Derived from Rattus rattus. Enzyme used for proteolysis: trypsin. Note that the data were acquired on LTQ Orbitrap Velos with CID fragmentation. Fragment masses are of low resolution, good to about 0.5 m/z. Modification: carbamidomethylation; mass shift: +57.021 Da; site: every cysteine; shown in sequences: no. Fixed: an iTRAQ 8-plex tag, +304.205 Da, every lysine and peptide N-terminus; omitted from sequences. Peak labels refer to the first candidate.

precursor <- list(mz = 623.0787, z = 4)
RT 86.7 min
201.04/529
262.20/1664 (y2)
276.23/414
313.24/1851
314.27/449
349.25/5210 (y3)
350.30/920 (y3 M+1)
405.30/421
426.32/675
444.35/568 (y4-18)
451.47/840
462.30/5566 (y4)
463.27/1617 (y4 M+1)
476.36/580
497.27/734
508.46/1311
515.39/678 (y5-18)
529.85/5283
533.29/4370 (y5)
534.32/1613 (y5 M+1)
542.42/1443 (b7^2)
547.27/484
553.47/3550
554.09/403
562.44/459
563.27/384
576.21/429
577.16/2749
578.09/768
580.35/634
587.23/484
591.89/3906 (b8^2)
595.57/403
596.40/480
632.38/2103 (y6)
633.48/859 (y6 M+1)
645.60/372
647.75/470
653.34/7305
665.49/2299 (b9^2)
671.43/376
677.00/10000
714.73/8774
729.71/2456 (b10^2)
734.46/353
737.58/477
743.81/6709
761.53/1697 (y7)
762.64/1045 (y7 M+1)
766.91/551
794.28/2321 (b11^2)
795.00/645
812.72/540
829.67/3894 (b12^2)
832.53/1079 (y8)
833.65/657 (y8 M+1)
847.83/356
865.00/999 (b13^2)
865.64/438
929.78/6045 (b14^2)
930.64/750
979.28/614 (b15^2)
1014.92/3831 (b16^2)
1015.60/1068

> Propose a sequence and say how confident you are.
* LHDNVEAVFQEAAEVALSSR [99%]

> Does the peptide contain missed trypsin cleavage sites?
No missed cleavages.

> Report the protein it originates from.
Ras homolog family member D (Rhod, A0A8I5ZY60, Rattus norvegicus), residues 176 to 195 (not unique: other genes encoding it, 1).

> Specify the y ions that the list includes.
y2, y3, y4, y5, y6, y7 and y8.

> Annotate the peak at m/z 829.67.
At m/z 829.67: b12^2, corresponding to the first 12 residues (LHDNVEAVFQEA), charge 2+.